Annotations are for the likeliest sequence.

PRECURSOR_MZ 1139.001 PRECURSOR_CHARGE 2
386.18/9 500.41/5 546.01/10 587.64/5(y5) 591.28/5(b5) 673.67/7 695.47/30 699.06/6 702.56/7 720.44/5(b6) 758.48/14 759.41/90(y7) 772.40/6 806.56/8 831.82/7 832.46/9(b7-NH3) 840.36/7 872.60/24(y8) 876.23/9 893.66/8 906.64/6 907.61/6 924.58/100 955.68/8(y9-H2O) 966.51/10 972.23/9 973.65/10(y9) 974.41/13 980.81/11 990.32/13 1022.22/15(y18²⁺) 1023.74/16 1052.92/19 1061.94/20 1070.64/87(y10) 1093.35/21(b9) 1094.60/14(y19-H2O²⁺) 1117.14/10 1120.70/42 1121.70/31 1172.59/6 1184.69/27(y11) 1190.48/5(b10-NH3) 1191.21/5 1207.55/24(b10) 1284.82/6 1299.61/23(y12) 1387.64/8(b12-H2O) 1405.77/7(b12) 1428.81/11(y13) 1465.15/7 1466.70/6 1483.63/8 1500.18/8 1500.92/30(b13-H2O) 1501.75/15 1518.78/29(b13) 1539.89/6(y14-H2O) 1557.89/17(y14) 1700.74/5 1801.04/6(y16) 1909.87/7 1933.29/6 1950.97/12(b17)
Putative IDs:
1. AYLENEEEDNPTIGDM[Oxidation]IGDK[Label:13C(6)15N(2)] - secure, 99%
Theoretical neutral mass: 2275.9882 Da | Matched intensity: 49% | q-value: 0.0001 | Source protein: Small ribosomal subunit protein bS1 (rpsA, Q99U14) | Measured neutral mass: 2275.987 Da | Residues whose order the peaks leave open: A1-Y2, L3-E4, G14-D15, M16-I17, G18-K20

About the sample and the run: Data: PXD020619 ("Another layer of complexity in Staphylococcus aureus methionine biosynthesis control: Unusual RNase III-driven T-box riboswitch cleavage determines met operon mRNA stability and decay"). The specimen is from Staphylococcus aureus subsp. aureus str. Newman. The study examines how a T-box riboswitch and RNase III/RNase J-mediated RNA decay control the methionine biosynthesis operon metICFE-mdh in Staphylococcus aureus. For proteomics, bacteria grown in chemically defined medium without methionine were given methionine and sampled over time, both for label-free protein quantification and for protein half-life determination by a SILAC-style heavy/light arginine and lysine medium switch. Recorded for this sample: strain: Newman; material: cells; medium: chemically defined medium without methionine; treatment: methionine addition after methionine deprivation; dose: 10 mM methionine. The digest was prepared with trypsin. Fragments were measured at unit resolution, so match them within 0.5 m/z.